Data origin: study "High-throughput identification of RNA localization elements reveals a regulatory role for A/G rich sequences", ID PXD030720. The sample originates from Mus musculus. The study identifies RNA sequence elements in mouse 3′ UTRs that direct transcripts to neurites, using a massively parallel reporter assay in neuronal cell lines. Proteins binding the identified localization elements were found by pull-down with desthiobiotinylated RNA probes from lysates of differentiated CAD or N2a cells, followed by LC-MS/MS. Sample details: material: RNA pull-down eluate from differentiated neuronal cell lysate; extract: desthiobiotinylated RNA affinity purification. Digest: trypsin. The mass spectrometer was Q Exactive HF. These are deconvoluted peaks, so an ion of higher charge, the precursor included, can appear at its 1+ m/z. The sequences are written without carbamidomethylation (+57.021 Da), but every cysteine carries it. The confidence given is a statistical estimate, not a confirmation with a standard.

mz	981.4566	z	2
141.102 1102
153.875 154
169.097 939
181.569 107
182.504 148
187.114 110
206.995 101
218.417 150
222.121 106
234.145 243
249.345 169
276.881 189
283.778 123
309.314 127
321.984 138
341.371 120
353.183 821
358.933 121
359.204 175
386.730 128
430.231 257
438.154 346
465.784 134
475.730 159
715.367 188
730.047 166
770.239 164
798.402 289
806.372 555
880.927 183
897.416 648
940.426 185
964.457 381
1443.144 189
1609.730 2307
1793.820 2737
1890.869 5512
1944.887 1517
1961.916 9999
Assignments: a2 141.102; b2 169.097; y2 234.145; b4 353.183; y18^2+ 897.416; y16 1609.730; y18 1793.820; y19 1890.869; parent 1961.916
Assignment: APPSPSTNSSSNSSGEQLSK
Posterior probability: 60%